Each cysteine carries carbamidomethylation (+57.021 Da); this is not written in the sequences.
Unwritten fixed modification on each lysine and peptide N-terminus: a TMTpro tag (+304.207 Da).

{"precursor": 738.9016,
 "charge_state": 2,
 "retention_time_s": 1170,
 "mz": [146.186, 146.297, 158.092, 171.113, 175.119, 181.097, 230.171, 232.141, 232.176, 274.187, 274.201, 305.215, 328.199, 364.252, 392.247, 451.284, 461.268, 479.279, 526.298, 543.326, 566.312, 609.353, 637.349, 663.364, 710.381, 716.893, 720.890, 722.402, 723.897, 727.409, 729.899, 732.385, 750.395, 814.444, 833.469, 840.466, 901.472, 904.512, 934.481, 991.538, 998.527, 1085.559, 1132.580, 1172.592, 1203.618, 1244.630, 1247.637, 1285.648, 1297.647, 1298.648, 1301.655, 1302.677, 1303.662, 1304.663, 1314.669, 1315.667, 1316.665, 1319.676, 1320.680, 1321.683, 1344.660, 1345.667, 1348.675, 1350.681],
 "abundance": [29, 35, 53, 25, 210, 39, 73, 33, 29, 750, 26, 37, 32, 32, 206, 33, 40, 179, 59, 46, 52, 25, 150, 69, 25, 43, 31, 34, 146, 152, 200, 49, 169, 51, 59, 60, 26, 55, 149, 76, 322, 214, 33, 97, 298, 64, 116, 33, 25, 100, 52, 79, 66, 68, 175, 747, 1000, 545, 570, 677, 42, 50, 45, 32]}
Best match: SSPSSPSPTLGR
How sure: high, 99%
Error: -1.2 ppm
Cleavages seen: 9 of 11
Protein: Transmembrane protein 245 (Tmem245, B1AZA5)
Protein positions: 323-334
Taxon: Mus musculus
Peak identities:
  175.12 y1
  232.14 y2
  543.33 y5
  727.41 y7
  814.44 y8
  901.47 y9
  998.53 y10
  1085.56 y11
  392.25 b1
  479.28 b2
  663.36 b4
  750.40 b5
  934.48 b7
  1132.58 b9
  1302.68 b11
  158.09 y1-NH3
  328.20 y3-NH3
  526.30 y5-NH3
  710.38 y7-NH3
  461.27 b2-H2O
  732.39 b5-H2O
  364.25 a1
  451.28 a2
  722.40 a5
  729.90 precursor-H2O++
  305.22 intact tag

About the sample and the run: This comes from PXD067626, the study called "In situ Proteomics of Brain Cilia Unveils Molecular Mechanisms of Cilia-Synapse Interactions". Sample from Mus musculus. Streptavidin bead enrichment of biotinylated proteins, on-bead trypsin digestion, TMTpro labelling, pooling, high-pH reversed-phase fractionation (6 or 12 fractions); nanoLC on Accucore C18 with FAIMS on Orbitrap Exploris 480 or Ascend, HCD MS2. The digesting enzyme was trypsin. Fragmentation mode: HCD.